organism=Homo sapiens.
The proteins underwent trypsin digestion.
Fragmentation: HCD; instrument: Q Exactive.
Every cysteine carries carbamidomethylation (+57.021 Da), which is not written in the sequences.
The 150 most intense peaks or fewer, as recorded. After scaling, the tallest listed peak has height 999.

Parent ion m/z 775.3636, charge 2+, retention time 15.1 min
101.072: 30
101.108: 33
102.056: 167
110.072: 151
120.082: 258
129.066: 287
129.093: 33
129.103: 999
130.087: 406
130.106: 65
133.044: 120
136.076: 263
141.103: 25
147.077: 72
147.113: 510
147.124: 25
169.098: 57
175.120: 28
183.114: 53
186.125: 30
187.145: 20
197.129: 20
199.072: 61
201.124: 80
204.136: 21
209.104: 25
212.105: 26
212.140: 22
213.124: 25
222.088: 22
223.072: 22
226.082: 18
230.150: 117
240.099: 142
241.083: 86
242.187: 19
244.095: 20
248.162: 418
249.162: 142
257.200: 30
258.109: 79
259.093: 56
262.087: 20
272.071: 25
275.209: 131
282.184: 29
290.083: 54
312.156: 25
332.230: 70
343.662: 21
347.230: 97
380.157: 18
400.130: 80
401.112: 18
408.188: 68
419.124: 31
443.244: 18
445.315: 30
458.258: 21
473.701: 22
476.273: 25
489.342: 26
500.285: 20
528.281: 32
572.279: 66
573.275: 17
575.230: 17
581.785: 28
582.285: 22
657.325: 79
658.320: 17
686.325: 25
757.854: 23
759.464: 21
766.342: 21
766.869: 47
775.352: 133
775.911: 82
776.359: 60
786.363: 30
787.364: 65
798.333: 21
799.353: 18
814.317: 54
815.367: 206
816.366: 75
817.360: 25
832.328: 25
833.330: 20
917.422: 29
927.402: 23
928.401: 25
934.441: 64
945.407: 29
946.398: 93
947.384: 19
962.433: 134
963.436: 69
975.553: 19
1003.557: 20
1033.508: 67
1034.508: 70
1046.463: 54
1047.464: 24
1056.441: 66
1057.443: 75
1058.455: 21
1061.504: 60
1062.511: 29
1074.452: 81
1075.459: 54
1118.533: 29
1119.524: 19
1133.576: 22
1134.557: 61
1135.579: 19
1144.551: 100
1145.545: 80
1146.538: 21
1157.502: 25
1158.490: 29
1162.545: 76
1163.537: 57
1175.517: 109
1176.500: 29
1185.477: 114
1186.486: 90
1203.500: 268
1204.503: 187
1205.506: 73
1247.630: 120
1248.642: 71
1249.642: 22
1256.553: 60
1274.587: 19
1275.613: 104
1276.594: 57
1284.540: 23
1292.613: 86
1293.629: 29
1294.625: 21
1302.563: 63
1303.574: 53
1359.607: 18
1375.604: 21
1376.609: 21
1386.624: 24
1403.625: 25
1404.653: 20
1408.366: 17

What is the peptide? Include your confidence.
EQCEERIEEVTK
Probability correct: 0.98

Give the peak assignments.
101.072 -> Imm-Q, 101.108 -> Imm-K, 102.056 -> a1, 129.103 -> y1-H2O, 130.087 -> y1-NH3, 130.106 -> y1-H2O 13C, 133.044 -> Imm-C(cam), 147.113 -> y1, 230.150 -> y2-H2O, 240.099 -> b2-H2O, 241.083 -> b2-NH3, 248.162 -> y2, 249.162 -> y2 13C, 258.109 -> b2, 347.230 -> y3, 400.130 -> b3-H2O, 401.112 -> b3-NH3, 419.124 -> int(CEE), 458.258 -> y4-H2O, 476.273 -> y4, 528.281 -> int(EERI), 575.230 -> int(CEER), 814.317 -> b6-H2O, 832.328 -> b6, 833.330 -> b6 13C, 917.422 -> a7, 927.402 -> b7-H2O, 928.401 -> b7-H2O 13C, 945.407 -> b7, 1046.463 -> a8, 1047.464 -> a8 13C, 1056.441 -> b8-H2O, 1057.443 -> b8-H2O 13C, 1058.455 -> b8-H2O 13C2, 1074.452 -> b8, 1075.459 -> b8 13C, 1203.500 -> b9, 1204.503 -> b9 13C, 1205.506 -> b9 13C2, 1292.613 -> y10, 1302.563 -> b10, 1303.574 -> b10 13C, 1403.625 -> b11

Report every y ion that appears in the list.
y1, y2, y3, y4 and y10.

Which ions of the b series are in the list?
b2, b6, b7, b8, b9, b10 and b11.

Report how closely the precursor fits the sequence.
By calculation the m/z is 775.3618, which means an error of +2.4 ppm.

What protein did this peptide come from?
Golgi membrane protein 1 (GOLM1, Q8NBJ4), residues 168 to 179.